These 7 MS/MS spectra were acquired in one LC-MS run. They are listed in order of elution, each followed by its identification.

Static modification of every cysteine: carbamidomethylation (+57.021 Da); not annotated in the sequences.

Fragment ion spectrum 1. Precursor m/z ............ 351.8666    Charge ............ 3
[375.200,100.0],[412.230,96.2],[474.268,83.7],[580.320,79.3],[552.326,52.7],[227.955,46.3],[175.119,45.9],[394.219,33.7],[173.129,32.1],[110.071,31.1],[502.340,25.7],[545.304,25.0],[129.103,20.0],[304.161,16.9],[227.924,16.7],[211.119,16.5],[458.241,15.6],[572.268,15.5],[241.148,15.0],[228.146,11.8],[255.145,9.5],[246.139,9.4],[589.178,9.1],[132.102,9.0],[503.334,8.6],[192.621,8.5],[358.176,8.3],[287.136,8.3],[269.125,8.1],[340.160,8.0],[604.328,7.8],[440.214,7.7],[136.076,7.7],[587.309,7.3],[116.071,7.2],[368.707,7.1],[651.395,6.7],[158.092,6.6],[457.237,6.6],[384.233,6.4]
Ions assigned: {"175.119": "y1 +R", "304.161": "y2 +E", "375.200": "y3 +A", "474.268": "y4 +V", "545.304": "y5 +A", "228.146": "b2 +AR", "412.230": "b4 +PS", "255.145": "b5^2 +P", "580.320": "b6 +A", "158.092": "y1-NH3", "287.136": "y2-NH3", "358.176": "y3-NH3", "457.237": "y4-NH3", "211.119": "b2-NH3", "394.219": "b4-H2O", "246.139": "b5-H2O^2", "384.233": "a4", "552.326": "a6"}
Best candidate: ARPSPAVAER
Estimated probability: 99%
Next best: none
Neutral mass: 1052.578 Da

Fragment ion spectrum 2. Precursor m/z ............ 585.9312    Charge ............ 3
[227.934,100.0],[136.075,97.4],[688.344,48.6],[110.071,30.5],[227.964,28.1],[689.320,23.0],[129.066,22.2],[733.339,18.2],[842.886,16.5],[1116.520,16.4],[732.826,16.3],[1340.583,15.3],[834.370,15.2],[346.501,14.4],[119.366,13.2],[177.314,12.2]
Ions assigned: {"688.344": "y6", "1116.520": "y9 +HQY", "689.320": "y12^2 +SSS", "732.826": "y13^2 +S", "842.886": "y15^2 +GY", "129.066": "b2 +AG", "834.370": "y7-NH3", "110.071": "imm H", "136.075": "imm Y"}
Best candidate: AGYSSSSHQYPSGYHK
Estimated probability: 90%
Next best: none
Protein match: non-specific serine/threonine protein kinase (Pak5, G5BAR5)
Neutral mass: 1754.772 Da

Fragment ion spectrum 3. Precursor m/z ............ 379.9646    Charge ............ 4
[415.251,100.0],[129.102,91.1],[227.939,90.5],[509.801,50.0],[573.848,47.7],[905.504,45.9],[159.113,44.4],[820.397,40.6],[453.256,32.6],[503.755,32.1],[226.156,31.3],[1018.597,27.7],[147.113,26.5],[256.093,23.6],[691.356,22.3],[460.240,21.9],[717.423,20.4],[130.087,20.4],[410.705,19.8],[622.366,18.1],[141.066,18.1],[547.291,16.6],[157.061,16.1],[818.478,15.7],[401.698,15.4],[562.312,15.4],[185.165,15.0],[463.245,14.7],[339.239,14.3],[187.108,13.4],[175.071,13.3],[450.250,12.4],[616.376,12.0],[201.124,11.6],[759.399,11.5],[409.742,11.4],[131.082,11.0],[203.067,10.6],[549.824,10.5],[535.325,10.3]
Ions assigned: {"147.113": "y1 +K", "616.376": "y5", "717.423": "y6 +T", "818.478": "y7 +T", "409.742": "y7^2", "905.504": "y8 +S", "453.256": "y8^2", "1018.597": "y9 +L", "509.801": "y9^2", "573.848": "y10^2 +K", "622.366": "y11^2 +P", "415.251": "y11^3", "129.102": "y1-H2O", "130.087": "y1-NH3", "141.066": "b2-H2O", "256.093": "b3-H2O", "131.082": "a2", "175.071": "internal SD-CO", "201.124": "internal LS", "203.067": "internal SD", "226.156": "internal PK", "339.239": "internal PKL"}
Best candidate: ASDPKLSTTDRVVK
Estimated probability: 99%
Next best: none
Protein match: Serine/threonine-protein phosphatase (PPP3CA, A0A0P6JIW3)
Neutral mass: 1515.829 Da
Likely also present: MSVEEVCRK (3+, m/z 379.85): y3 463.245, y4 562.312, y5 691.356, y6 820.397

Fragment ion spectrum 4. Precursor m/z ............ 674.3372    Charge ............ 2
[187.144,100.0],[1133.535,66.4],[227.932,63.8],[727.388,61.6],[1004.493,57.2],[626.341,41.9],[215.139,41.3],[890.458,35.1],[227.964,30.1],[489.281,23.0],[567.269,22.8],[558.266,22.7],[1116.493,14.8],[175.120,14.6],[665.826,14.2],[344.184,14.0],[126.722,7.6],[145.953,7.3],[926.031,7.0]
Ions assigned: {"175.120": "y1 +R", "489.281": "y4 +NTV", "626.341": "y5 +H", "727.388": "y6 +T", "890.458": "y7 +Y", "1004.493": "y8 +N", "1133.535": "y9 +E", "567.269": "y9^2", "215.139": "b2 +TL", "344.184": "b3 +E", "558.266": "y9-H2O^2", "187.144": "a2", "665.826": "parent-NH3^2"}
Best candidate: TLENYTHNTVR
Estimated probability: 99%
Next best: none
Neutral mass: 1346.660 Da

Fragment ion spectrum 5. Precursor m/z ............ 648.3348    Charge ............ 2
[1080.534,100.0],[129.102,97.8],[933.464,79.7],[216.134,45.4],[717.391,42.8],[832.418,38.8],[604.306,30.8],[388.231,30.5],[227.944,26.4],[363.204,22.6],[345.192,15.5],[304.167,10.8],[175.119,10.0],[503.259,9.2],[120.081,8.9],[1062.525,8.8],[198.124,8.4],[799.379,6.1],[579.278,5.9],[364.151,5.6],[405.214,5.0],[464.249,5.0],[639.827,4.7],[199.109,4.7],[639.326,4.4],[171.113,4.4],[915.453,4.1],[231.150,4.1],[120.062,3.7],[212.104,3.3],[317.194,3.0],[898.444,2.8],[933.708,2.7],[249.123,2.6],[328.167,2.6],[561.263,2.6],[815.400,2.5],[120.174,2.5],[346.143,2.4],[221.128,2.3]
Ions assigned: {"175.119": "y1 +R", "317.194": "y3 +AA", "388.231": "y4 +A", "503.259": "y5 +D", "604.306": "y6 +T", "717.391": "y7 +L", "832.418": "y8 +D", "933.464": "y9 +T", "1080.534": "y10 +F", "216.134": "b2 +SK", "363.204": "b3 +F", "464.249": "b4 +T", "579.278": "b5 +D", "915.453": "y9-H2O", "1062.525": "y10-H2O", "198.124": "b2-H2O", "199.109": "b2-NH3", "345.192": "b3-H2O", "561.263": "b5-H2O", "639.326": "parent-H2O^2", "639.827": "parent-NH3^2", "221.128": "internal FT-CO", "249.123": "internal FT", "346.143": "internal FTD-H2O", "364.151": "internal FTD", "120.081": "imm F"}
Best candidate: SKFTDLTDAAAR
Estimated probability: 99%
Next best: none
Neutral mass: 1294.655 Da

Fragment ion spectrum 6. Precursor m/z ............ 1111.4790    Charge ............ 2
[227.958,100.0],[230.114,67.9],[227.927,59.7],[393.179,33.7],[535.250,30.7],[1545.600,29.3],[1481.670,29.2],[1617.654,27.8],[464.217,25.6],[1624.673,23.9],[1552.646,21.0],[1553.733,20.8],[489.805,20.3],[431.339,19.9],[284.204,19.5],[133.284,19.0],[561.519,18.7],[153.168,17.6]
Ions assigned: {"1545.600": "y12", "230.114": "b2 +TQ", "393.179": "b3 +Y", "464.217": "b4 +A", "535.250": "b5 +A", "1552.646": "b15-NH3"}
Best candidate: TQYAAAASSNM[+15.9949]QEAEEWYR
Estimated probability: 90%
Next best: none
Neutral mass: 2220.943 Da

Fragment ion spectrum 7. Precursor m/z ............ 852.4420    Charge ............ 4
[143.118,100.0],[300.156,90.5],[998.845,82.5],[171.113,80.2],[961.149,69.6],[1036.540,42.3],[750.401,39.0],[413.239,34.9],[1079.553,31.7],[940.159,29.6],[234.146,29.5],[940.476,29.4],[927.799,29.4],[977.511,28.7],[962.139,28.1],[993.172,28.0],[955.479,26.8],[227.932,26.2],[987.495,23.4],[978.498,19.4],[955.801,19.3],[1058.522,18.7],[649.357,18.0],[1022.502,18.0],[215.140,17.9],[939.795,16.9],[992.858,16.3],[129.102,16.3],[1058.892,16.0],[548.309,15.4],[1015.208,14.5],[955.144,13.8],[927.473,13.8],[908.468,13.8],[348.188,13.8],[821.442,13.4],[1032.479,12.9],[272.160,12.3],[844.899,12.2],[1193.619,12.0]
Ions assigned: {"234.146": "y2 +SK", "348.188": "y3 +N", "548.309": "y5 +SL", "649.357": "y6 +T", "750.401": "y7 +T", "821.442": "y8 +A", "908.468": "y9 +S", "1022.502": "y10 +N", "927.473": "y25^3", "961.149": "y26^3 +T", "998.845": "y27^3 +L", "1036.540": "y28^3 +I", "1079.553": "y29^3 +E", "171.113": "b2 +GL", "300.156": "b3 +E", "413.239": "b4 +I", "1058.522": "b29^3", "129.102": "y1-H2O", "143.118": "a2", "272.160": "a3", "215.140": "internal LT"}
Best candidate: GLEILTDM[+15.9949]SRPVELSDRETLLNSATTSLNSK
Estimated probability: 90%
Next best: none
Neutral mass: 3405.739 Da

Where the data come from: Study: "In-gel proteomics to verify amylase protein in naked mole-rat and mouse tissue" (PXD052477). The study's record names Mus musculus and Heterocephalus glaber. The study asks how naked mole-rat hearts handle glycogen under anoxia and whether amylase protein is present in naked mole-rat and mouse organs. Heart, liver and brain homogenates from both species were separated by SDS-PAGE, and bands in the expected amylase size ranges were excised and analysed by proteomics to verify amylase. Recorded for this sample: extract: in-gel tryptic digest. Enzyme used for proteolysis: trypsin. Run on Orbitrap Exploris 480, fragmented with HCD.